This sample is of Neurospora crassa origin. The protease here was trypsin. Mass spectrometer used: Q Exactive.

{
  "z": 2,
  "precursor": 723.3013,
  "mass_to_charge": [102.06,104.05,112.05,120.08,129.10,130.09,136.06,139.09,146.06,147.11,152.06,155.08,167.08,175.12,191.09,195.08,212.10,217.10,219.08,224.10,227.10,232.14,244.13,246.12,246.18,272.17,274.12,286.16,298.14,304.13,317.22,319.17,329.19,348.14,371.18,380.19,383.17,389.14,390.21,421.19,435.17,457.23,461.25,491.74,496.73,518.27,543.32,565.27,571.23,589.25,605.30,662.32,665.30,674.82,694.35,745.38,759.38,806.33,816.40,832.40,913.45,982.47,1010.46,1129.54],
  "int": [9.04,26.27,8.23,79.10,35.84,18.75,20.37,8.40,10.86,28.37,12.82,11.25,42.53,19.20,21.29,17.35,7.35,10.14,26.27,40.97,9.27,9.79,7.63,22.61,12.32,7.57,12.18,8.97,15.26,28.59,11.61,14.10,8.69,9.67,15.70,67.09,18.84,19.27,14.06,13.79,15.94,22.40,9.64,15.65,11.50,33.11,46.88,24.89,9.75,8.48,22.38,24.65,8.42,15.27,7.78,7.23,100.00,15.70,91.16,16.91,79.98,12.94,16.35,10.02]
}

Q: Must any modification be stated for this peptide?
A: Yes, as follows: phosphorylation on S4.

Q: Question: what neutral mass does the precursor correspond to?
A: Applying (m/z − 1.00728) × 2 yields 1444.588 Da.

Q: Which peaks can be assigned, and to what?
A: 175.12 -> y1 +R | 232.14 -> y2 +G | 319.17 -> y3 +S | 390.21 -> y4 +A | 461.25 -> y5 +A | 518.27 -> y6 +G | 605.30 -> y7 +S | 662.32 -> y8 +G | 759.38 -> y9 +P | 380.19 -> y9++ | 816.40 -> y10 +G | 913.45 -> y11 +P | 457.23 -> y11++ | 219.08 -> b2 +MS | 371.18 -> y9-H2O++ | 982.47 -> y12-H3PO4 | 491.74 -> y12-H3PO4++ | 1129.54 -> y13-H3PO4 | 565.27 -> y13-H3PO4++ | 348.14 -> b3-H2O | 435.17 -> b4-H3PO4 | 589.25 -> b6-H3PO4 | 191.09 -> a2 | 155.08 -> internal PG | 212.10 -> internal GPG | 104.05 -> Imm-M | 120.08 -> Imm-F

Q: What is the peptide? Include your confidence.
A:
1. MSFS(ph)PGPGSGAASGR | very likely, 90%

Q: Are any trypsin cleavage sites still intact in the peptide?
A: None present.